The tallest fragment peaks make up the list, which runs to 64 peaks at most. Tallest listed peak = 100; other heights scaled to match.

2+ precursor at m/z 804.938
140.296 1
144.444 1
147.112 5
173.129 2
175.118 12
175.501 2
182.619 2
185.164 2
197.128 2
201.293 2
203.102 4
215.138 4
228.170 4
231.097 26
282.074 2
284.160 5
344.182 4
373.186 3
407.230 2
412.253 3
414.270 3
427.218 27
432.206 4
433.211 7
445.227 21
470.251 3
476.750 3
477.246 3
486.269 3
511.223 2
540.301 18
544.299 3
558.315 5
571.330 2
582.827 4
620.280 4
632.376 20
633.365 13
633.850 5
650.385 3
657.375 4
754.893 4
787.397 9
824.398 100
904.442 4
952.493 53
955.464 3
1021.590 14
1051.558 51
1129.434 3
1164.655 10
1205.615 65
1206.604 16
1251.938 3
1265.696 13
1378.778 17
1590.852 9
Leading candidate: TEITIVKPQESAHR - very strong, 99%
Modified residues: none
Formula: C69H117N21O23
Cleavages seen: 8 of 13
Organism: Homo sapiens
Precursor neutral mass: 1607.861 Da
Labelled peaks:
y1 175.118
y4 470.251
y7 824.398
y8 952.493
y8++ 476.750
y9 1051.558
y10 1164.655
y10++ 582.827
y11 1265.696
y12 1378.778
b2 231.097
b3 344.182
b4 445.227
b5 558.315
b6 657.375
b4-H2O 427.218
b5-H2O 540.301
a2 203.102
int IT-H2O 197.128
int IT 215.138
int VK 228.170

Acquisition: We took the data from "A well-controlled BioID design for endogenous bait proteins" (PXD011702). Origin (species): Homo sapiens. Recorded for this sample: strain: HCT116; material: cells; treatment: doxorubicin and biotin; dose: doxorubicin 1 µM; biotin 50 µM; time: 24 h; medium: McCoy's 5A with dialyzed FBS; extract: streptavidin enrichment of biotinylated proteins. Digestion enzyme: trypsin. Analysis was carried out on Q Exactive. Note that fragments of known charge are reported as if singly charged.